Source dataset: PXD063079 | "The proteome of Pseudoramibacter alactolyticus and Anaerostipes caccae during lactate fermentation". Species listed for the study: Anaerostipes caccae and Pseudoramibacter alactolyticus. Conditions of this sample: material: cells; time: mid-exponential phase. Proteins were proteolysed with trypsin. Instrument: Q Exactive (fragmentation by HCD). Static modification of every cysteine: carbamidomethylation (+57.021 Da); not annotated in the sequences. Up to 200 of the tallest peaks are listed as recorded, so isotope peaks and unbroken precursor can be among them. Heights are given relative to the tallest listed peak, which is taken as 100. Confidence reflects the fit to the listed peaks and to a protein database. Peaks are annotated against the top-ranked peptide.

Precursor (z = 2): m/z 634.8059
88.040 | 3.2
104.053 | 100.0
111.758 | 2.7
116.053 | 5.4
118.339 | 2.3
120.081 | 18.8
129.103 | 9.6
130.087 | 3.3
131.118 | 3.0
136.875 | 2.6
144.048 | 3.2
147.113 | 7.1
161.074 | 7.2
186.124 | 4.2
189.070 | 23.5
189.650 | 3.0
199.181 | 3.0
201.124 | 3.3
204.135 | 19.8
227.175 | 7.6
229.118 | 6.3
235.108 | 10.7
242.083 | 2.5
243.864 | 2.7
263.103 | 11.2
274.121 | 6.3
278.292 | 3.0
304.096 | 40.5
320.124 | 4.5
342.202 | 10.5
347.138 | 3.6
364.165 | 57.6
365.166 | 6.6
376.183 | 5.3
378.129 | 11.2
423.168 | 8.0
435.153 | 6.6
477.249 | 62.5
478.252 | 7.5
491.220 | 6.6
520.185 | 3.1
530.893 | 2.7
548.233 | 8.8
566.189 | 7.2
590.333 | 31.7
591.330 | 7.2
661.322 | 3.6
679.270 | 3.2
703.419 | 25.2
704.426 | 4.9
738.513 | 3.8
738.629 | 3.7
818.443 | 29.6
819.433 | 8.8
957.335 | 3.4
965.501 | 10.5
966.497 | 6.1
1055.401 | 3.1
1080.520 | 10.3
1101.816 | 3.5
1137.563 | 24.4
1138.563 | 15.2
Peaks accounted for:
147.113 → y1+ +K
204.135 → y2+ +G
364.165 → y3+ +C
477.249 → y4+ +L
590.333 → y5+ +I
703.419 → y6+ +L
818.443 → y7+ +D
965.501 → y8+ +F
1137.563 → y10+ +GD
189.070 → b2+ +MG
304.096 → b3+ +D
566.189 → b5+ +FD
679.270 → b6+ +L
129.103 → y1-H2O+
130.087 → y1-NH3+
186.124 → y2-H2O+
347.138 → y3-NH3+
161.074 → a2+
199.181 → LI-CO internal
201.124 → DL-CO internal
227.175 → LI internal
229.118 → DL internal
235.108 → DF-CO internal
263.103 → DF internal
274.121 → LC internal
320.124 → GDF internal
342.202 → DLI internal
378.129 → DFD internal
435.153 → GDFD internal
88.040 → imm. D
104.053 → imm. M
120.081 → imm. F
365.166 → y3+ iso1
478.252 → y4+ iso1
704.426 → y6+ iso1
966.497 → y8+ iso1
1138.563 → y10+ iso1
Call: MGDFDLILCGK - secure
Theoretical neutral mass: 1267.5941 Da; Precursor error: +2.5 ppm; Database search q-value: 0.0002; Protein match: Electron transfer flavoprotein small subunit (ANACAC_01351, B0MCQ9); Location: 132-142; Observed mass: 1267.597 Da; Residues the ladder does not order: none